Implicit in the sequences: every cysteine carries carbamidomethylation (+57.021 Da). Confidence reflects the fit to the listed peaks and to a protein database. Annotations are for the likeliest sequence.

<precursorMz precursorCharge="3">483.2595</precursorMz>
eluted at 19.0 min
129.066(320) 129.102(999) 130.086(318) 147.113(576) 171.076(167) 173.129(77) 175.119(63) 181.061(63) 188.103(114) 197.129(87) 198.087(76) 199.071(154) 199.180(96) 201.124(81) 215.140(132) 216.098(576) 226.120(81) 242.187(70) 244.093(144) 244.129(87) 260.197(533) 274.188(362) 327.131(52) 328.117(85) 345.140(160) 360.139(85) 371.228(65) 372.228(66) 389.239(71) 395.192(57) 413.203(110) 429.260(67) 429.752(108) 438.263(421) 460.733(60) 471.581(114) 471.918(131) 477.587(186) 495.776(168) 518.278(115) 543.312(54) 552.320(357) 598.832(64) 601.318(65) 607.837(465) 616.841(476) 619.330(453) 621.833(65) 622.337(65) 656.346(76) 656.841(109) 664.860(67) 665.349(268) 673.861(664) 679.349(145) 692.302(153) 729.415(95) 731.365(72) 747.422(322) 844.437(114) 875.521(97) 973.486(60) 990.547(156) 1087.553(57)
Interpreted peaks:
129.102  y1-H2O+
673.861  y11++
147.113  y1+
216.098  b2+
260.197  y2+
616.841  y10++
607.837  y10-H2O++
619.330  y5+
438.263  y7++
552.320  y9++
747.422  y6+
130.086  y1-NH3+
665.349  y11-NH3++
477.587  parent-NH3+++
495.776  y8++
345.140  b3+
990.547  y8+
199.071  b2-NH3+
244.093  internal NE
518.278  y4+
188.103  a2+
429.752  y7-NH3++
875.521  y7+
729.415  y6-H2O+
244.129  internal DK
328.117  b3-NH3+
360.139  internal TEE
198.087  b2-H2O+
389.239  y3+
242.187  y2-H2O+
664.860  y11-H2O++
429.260  y7-H2O++
371.228  y3-H2O+
601.318  y5-H2O+
543.312  y9-H2O++
327.131  b3-H2O+
Ranking:
* TNELDKKTEELK, 99%
Modifications: none
Elemental formula: C61H106N16O24
Error: +0.1 ppm
Backbone bonds with an ion: 11 of 11
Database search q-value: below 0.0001
Precursor neutral mass: 1446.757 Da
Residues the ladder does not order: none

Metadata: The origin of the sample is Dicentrarchus labrax. Sample details: material: blood serum. Protease: trypsin. The instrument used was Orbitrap Exploris 480.